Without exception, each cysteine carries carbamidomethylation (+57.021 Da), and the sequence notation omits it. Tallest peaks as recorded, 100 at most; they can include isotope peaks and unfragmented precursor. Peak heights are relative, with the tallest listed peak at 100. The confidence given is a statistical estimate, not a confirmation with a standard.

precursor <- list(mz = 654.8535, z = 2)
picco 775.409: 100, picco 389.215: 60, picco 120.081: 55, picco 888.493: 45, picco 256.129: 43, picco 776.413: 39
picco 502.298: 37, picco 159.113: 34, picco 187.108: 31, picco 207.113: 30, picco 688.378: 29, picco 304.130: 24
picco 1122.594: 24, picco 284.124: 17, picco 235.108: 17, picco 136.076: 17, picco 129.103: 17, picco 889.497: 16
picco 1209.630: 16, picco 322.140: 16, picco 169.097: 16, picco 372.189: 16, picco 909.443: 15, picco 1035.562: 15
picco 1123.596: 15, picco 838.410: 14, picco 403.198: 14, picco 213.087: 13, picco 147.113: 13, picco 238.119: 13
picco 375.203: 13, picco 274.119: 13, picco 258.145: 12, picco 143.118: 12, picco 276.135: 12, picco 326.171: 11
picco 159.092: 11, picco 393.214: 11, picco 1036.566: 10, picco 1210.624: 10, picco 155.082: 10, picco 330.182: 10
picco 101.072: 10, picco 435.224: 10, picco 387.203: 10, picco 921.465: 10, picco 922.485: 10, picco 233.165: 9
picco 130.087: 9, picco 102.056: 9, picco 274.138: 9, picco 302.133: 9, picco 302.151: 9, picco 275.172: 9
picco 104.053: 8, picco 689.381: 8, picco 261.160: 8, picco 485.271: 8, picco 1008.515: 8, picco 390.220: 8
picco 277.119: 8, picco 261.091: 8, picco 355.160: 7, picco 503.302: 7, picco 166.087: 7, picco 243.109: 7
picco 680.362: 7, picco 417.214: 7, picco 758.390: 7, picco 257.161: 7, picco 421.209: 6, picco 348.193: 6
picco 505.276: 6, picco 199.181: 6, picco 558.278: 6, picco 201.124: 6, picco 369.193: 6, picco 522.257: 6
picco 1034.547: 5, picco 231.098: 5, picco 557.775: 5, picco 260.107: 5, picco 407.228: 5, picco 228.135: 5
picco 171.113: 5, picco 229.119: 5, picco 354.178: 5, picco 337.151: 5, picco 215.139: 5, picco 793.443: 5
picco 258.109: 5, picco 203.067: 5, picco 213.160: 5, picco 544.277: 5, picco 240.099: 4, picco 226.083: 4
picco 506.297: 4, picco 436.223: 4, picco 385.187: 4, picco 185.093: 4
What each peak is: y1 +K at 147.113; y2 +Q at 275.172; y3 +N at 389.215; y4 +I at 502.298; y5 +W at 688.378; y6 +S at 775.409; y7 +I at 888.493; y8 +F at 1035.562; y9 +S at 1122.594; y10 +S at 1209.630; b2 +VS at 187.108; b3 +S at 274.138; b4 +F at 421.209; y1-H2O at 129.103; y1-NH3 at 130.087; y2-H2O at 257.161; y2-NH3 at 258.145; y3-NH3 at 372.189; y4-NH3 at 485.271; y6-NH3 at 758.390; b2-H2O at 169.097; b3-H2O at 256.129; b4-H2O at 403.198; a2 at 159.113; a4 at 393.214; internal IS at 201.124; internal SF-CO at 207.113; internal IN at 228.135; internal FI-CO at 233.165; internal SF at 235.108; internal NQ at 243.109; internal FI at 261.160; internal SW at 274.119; internal SSF-H2O at 304.130; internal SSF at 322.140; internal SFI-H2O at 330.182; internal SFI at 348.193; internal ISW-H2O at 369.193; internal ISW at 387.203; internal SSFI at 435.224; imm Q at 101.072; imm F at 120.081; imm W at 159.092; y3 13C at 390.220; y4 13C at 503.302; y5 13C at 689.381; y6 13C at 776.413; y7 13C at 889.497; y8 13C at 1036.566; y9 13C at 1123.596; y10 13C at 1210.624
Candidate: VSSFISWINQK
Estimated confidence: 99%
Modifications: none | Formula: C61H93N15O17 | Share of listed intensity explained: 72% | Bonds covered: 10 of 10 | Source protein: Uncharacterized protein LOC116307994 (LOC116307994, A0A6P8JC88) | Stretches of unproven order: none

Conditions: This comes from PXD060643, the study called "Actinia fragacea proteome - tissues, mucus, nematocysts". The sample derives from Actinia fragacea. Sample details: extract: SDT buffer protein extract, trypsin digest. The enzyme used for digestion was trypsin. Acquisition details: instrument Q Exactive HF, fragmentation HCD.